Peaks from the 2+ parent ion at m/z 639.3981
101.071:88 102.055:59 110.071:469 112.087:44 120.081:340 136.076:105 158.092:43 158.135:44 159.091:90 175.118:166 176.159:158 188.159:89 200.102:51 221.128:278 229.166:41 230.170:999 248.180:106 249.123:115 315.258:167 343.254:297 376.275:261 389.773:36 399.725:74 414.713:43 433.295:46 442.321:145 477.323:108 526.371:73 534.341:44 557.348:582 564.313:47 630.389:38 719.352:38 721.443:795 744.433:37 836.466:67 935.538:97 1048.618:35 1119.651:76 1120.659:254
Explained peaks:
120.081: imm(F)
221.128: int FT-CO
230.170: tag ion
249.123: int FT
315.258: a1
343.254: b1
376.275: y1
442.321: b2
477.323: y2
557.348: b3
630.389: precursor-H2O 2+
721.443: y4
836.466: y5
935.538: y6
Assignment: [TMT6plex]-IVDPFTK[TMT6plex] (95%)
Mods: a TMT 6/10/11-plex tag on the N-terminus and a TMT 6/10/11-plex tag on K7; Formula: C55[13C]8H102N10[15N]2O15; Mass error: +1.5 ppm; Share of listed intensity explained: 65%; Bond coverage: 5 of 6; From protein: Small ribosomal subunit protein eS1 (v1g242621, A7S3J7); Location: 20-26; Observed mass: 1276.782 Da; Residues whose order the peaks leave open: P4-F5

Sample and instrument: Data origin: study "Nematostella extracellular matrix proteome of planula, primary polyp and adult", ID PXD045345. Source organism: Nematostella vectensis. Cleavage enzyme: trypsin. Source instrument: Q Exactive.